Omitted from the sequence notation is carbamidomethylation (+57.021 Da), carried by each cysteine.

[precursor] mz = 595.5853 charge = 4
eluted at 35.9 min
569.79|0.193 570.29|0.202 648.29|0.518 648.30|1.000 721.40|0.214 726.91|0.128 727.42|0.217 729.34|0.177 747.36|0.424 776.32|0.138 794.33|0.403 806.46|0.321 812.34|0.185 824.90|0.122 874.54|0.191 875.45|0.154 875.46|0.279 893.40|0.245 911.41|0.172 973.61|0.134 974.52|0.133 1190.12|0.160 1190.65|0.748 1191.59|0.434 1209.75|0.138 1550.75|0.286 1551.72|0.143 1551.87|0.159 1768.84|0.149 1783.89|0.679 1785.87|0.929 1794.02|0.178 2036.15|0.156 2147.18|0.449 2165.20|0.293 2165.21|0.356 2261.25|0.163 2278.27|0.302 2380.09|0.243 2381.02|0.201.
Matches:
- TLENKLEVGADVHVLSTQGLKK - fairly confident
Modified residues: none
Formula: C104H179N29O34
Monoisotopic mass: 2378.3169 Da
Mass error: -2.0 ppm
Bond coverage: 9 of 21
Precursor neutral mass: 2378.312 Da
Residues whose order the peaks leave open: N4-K5, L6-E7, G9-D11, V12-H13, L15-K22
Assigned peaks: 874.54 -> y8, 973.61 -> y9, 1209.75 -> y11, 726.91 -> y14++, 1551.87 -> y15, 1794.02 -> y17, 2036.15 -> y19, 2165.20 -> y20, 2278.27 -> y21, 2147.18 -> y20-H2O, 2261.25 -> y21-NH3, 727.42 -> y14++ isotope

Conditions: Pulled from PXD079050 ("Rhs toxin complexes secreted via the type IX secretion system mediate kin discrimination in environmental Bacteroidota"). Species sampled: Chryseobacterium nematophagum. Sample details: material: culture supernatant (secreted proteins); time: overnight culture; extract: TCA precipitation. Proteolysis was carried out with trypsin. The experiment used timsTOF HT as its mass spectrometer.